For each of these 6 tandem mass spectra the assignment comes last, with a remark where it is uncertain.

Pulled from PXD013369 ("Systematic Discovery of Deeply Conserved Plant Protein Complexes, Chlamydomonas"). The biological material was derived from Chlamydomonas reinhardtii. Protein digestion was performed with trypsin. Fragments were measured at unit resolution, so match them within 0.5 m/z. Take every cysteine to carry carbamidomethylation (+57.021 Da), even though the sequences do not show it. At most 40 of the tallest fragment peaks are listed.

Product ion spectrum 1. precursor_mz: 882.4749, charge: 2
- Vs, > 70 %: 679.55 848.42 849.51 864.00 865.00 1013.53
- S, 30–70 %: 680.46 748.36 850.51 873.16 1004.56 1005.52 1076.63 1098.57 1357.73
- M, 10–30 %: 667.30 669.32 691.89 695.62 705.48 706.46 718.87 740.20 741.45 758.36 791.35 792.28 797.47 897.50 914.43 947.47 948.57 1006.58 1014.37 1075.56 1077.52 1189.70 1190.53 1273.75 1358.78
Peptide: no confident match

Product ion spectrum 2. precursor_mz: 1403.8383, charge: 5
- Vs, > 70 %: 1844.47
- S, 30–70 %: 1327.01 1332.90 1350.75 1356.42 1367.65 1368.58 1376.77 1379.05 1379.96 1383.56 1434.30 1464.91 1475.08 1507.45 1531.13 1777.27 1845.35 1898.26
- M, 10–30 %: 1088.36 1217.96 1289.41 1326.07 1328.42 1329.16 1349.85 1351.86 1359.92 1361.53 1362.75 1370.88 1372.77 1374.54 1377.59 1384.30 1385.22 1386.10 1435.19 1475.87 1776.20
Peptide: unknown

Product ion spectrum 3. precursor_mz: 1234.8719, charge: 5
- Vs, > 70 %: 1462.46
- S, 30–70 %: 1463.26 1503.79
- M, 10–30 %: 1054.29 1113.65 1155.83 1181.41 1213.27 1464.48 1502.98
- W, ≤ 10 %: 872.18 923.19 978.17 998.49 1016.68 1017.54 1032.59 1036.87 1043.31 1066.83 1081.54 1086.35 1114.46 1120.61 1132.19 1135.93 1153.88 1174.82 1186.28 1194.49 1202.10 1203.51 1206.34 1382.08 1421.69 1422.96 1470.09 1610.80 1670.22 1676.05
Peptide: none found

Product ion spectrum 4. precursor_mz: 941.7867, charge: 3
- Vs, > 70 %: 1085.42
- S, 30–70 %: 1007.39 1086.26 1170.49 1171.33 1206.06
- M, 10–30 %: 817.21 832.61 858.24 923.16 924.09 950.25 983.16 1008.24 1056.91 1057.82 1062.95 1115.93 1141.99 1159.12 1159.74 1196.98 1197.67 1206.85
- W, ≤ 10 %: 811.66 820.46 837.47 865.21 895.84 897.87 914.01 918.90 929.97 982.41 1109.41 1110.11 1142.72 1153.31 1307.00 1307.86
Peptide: no confident match

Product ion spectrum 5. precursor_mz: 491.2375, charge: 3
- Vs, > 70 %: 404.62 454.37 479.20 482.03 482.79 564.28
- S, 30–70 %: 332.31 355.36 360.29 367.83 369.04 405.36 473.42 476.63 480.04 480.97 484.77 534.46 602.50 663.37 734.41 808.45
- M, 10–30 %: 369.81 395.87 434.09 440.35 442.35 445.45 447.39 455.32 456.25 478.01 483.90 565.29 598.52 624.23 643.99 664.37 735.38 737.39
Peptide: CHPQTIAVCQTR with an M+1 precursor, 85%
Labelled peaks:
564.28  y4
663.37  y5
734.41  y6
367.83  y6^2
624.23  b5
737.39  b6
808.45  b7
404.62  b7^2
454.37  b8^2
534.46  b9^2
598.52  b10^2
395.87  b7-H2O^2
445.45  b8-H2O^2
565.29  y4+i
664.37  y5+i
735.38  y6+i

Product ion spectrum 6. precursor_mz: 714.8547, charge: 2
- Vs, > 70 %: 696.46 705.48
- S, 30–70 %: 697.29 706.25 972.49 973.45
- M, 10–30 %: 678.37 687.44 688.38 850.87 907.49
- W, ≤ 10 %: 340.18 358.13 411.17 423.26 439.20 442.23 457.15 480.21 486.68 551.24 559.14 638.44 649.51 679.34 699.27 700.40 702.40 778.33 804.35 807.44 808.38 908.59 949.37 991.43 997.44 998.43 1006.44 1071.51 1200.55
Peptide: EVEVPASGTPWEK, 85%
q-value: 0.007
Labelled peaks:
559.14  y4
804.35  y7
972.49  y9
486.68  y9^2
1071.51  y10
1200.55  y11
358.13  b3
457.15  b4
699.27  y6-H2O
700.40  y6-NH3
340.18  b3-H2O
439.20  b4-H2O
949.37  b10-H2O
705.48  precursor-H2O^2
973.45  y9+i